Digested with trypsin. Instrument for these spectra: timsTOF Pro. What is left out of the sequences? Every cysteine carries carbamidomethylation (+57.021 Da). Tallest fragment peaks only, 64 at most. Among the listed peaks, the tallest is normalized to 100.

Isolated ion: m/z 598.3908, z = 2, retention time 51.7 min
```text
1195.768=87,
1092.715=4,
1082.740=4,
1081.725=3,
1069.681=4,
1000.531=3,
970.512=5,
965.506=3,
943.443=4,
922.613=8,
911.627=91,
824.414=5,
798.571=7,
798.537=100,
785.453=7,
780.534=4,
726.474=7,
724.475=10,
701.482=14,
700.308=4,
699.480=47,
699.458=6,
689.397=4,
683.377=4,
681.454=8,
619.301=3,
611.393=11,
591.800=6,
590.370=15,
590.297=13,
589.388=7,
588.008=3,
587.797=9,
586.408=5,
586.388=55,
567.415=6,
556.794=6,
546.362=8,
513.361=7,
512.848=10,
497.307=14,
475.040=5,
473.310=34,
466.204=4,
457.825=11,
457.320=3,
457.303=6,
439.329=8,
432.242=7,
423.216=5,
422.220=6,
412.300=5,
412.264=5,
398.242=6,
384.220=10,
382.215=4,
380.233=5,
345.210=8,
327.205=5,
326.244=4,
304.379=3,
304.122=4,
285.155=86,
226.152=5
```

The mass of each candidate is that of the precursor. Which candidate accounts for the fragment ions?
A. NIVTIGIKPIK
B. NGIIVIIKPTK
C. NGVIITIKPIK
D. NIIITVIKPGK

B

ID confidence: very strong
Fragment assignments:
798.537,y7
911.627,y8
1195.768,parent
285.155,b3
586.388,y5
699.480,y6
473.310,y4
497.307,b5
439.329,int IIVI
681.454,y6-H2O
345.210,y3
589.388,parent-H2O²⁺
398.242,b4
380.233,b4-H2O
327.205,y3-H2O
226.152,int KP
326.244,int IIV
780.534,y7-H2O
1081.725,y10